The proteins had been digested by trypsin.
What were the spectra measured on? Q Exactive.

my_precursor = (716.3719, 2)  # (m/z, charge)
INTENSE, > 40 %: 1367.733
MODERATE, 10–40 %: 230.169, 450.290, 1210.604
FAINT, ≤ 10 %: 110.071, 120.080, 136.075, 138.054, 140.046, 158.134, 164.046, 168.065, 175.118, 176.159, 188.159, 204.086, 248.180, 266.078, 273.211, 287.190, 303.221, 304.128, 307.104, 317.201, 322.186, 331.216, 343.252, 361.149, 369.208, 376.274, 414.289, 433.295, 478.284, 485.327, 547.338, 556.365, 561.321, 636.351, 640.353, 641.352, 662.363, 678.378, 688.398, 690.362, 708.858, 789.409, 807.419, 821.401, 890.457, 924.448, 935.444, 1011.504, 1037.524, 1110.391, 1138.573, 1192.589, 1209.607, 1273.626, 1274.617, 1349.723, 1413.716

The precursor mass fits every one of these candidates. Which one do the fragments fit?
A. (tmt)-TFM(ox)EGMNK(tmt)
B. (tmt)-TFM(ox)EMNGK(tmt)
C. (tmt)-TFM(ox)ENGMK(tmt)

B = (tmt)-TFM(ox)EMNGK(tmt).

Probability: 99%
Peak annotations: imm(F) at 120.080 | tag ion at 230.169 | a(1) at 303.221 | b(1) at 331.216 | y(1) at 376.274 | y(2) at 433.295 | a(2) at 450.290 | b(2) at 478.284 | y(3) at 547.338 | b(3)-CH4SO at 561.321 | y(4) at 678.378 | b(4)-CH4SO at 690.362 | y(5)-H2O at 789.409 | y(5) at 807.419 | b(5)-CH4SO at 821.401 | y(6)-CH4SO at 890.457 | b(6)-CH4SO at 935.444 | y(7)-CH4SO at 1037.524